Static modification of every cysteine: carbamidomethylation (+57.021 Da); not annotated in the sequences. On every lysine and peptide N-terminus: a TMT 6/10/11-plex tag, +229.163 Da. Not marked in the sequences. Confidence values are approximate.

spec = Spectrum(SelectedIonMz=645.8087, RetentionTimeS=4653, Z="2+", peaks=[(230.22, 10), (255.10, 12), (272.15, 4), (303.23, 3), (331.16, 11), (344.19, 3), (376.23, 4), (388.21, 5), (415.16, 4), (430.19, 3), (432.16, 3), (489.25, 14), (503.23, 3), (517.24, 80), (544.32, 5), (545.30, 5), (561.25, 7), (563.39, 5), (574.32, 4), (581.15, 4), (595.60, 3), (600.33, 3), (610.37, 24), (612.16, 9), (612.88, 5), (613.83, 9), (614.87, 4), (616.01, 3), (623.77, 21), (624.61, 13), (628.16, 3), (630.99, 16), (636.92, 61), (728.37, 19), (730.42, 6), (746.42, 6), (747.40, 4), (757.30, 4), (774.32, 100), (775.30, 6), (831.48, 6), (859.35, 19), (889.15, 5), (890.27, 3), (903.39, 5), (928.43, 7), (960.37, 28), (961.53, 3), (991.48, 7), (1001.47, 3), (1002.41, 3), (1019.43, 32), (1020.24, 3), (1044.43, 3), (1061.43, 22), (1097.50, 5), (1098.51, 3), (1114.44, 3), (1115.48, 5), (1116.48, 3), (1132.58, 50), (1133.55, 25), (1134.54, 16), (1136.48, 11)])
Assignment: TGEPNMCPR
Estimated probability: 99%
Mods: only the fixed ones | Chemical formula: C49[13C]4H88N15[15N]O17S2 | Calculated monoisotopic mass: 1289.6059 Da | Share of listed intensity explained: 54% | Peptide ends: one end was not made by the enzyme | Order taken from the database: P4-N5
Ion assignments: 255.10 is y2-NH3; 272.15 is y2; 303.23 is a1; 331.16 is b1; 388.21 is b2; 415.16 is y3-NH3; 432.16 is y3; 489.25 is a3; 517.24 is b3; 636.92 is p-H2O^2; 728.37 is b5; 757.30 is y6-NH3; 774.32 is y6; 775.30 is y6+i; 859.35 is b6; 903.39 is y7; 960.37 is y8; 961.53 is y8+i; 1001.47 is b7-H2O; 1019.43 is b7; 1020.24 is b7+i; 1116.48 is b8

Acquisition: Origin (species): Rattus norvegicus. Recorded for this sample: strain: Han Wistar (RjHan:WI); time: 12 weeks on diet; diet: CDAA and CSAA animals mixed in one TMT plex. The enzyme used for digestion was trypsin. MS instrument: Orbitrap Fusion Lumos | fragmentation: CID. Fragment tolerance: 0.5 m/z.